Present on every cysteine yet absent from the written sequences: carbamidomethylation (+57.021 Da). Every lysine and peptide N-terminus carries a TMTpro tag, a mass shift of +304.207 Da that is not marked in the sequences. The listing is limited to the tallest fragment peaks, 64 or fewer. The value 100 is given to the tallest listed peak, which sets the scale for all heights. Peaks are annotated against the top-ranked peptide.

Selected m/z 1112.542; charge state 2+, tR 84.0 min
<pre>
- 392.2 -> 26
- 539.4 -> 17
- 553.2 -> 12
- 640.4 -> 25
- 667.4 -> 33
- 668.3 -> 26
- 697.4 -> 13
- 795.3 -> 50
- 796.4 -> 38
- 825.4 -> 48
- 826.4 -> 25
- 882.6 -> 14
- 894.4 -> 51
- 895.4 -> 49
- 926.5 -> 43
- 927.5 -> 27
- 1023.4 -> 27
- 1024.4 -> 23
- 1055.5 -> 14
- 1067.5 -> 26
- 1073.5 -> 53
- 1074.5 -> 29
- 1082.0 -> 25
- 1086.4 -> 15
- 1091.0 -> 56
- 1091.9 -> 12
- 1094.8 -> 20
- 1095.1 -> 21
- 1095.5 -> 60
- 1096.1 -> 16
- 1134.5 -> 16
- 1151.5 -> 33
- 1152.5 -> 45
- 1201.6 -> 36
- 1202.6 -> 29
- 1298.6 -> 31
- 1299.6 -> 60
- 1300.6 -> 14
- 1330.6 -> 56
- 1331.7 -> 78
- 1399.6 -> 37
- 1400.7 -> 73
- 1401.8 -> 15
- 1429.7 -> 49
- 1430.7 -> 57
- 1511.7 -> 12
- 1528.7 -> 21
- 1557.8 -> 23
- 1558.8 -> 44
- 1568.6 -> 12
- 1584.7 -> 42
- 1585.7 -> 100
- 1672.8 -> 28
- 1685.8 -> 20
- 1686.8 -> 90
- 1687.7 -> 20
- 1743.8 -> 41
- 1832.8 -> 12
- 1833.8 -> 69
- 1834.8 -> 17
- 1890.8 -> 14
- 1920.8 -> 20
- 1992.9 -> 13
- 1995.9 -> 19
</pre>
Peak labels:
553.2 → y(4)
667.4 → y(5) +N
795.3 → y(6) +Q
894.4 → y(7) +V
1023.4 → y(8) +E
1151.5 → y(9) +Q
1298.6 → y(10) +F
1399.6 → y(11) +T
1584.7 → y(13) +GQ
1685.8 → y(14) +T
1832.8 → y(15) +F
392.2 → b(1) +S
539.4 → b(2) +F
640.4 → b(3) +T
697.4 → b(4) +G
825.4 → b(5) +Q
926.5 → b(6) +T
1073.5 → b(7) +F
1201.6 → b(8) +Q
1330.6 → b(9) +E
1429.7 → b(10) +V
1557.8 → b(11) +Q
1134.5 → y(9)-NH3
1055.5 → b(7)-H2O
826.4 → b(5) isotope
927.5 → b(6) isotope
1074.5 → b(7) isotope
1202.6 → b(8) isotope
Call: SFTGQTFQEVQNAFCR
Probability: 0.99
Calculated monoisotopic mass: 2223.0703 Da
Share of listed intensity explained: 41%
Bonds covered: 12 of 15
Measured neutral mass: 2223.069 Da
Cleavage: one end was not made by the enzyme
Residues the ladder does not order: A13-R16

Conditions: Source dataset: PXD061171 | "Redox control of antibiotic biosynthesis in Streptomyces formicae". Material from Streptomyces formicae was analysed. Experimental condition: material: whole-cell biomass; medium: SFM agar; time: 5 days growth. Proteins were cut into peptides with trypsin. These are CID spectra acquired on Orbitrap Eclipse. Fragment tolerance: 0.5 m/z.